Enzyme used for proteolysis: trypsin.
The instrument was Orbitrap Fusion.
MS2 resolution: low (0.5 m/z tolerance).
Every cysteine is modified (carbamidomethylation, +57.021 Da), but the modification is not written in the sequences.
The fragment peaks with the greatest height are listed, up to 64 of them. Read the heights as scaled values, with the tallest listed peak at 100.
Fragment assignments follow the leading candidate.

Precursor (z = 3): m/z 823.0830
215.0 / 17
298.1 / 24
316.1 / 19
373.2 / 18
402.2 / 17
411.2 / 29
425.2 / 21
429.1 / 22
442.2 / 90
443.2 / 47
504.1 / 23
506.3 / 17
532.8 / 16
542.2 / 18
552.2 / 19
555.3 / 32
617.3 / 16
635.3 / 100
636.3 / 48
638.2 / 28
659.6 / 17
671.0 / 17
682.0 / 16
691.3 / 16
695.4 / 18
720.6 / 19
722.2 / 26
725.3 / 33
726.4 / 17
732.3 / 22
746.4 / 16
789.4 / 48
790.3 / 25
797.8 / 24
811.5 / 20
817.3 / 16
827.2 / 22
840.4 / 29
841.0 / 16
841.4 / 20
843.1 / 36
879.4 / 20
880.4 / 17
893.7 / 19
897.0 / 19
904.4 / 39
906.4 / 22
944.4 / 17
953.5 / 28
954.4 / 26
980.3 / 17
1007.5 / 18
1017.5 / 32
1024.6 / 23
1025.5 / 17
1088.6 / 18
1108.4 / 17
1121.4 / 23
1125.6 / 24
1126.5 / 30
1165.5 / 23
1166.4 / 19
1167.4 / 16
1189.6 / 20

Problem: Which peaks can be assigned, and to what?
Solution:
y4: 442.2
y5: 555.3
y7: 789.4
y8: 904.4
y9: 1017.5
y10: 1088.6
y11: 1189.6
b4: 506.3
b5: 635.3
b6: 732.3
b7: 879.4
b8: 1007.5
b9: 1108.4
b10: 1165.5
y4-NH3: 425.2
b5-H2O: 617.3
p-H2O³⁺: 817.3
b5 13C: 636.3
y7 13C: 790.3
b10 13C: 1166.4

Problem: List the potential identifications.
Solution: RSVYEPM(ox)QTGITAIDSM(ox)IPIGR, probability 0.99

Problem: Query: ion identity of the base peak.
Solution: For m/z 635.3, the assignment is b5: the first 5 residues (RSVYE), charge 1+.

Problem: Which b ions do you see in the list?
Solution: b4, b5, b6, b7, b8, b9 and b10.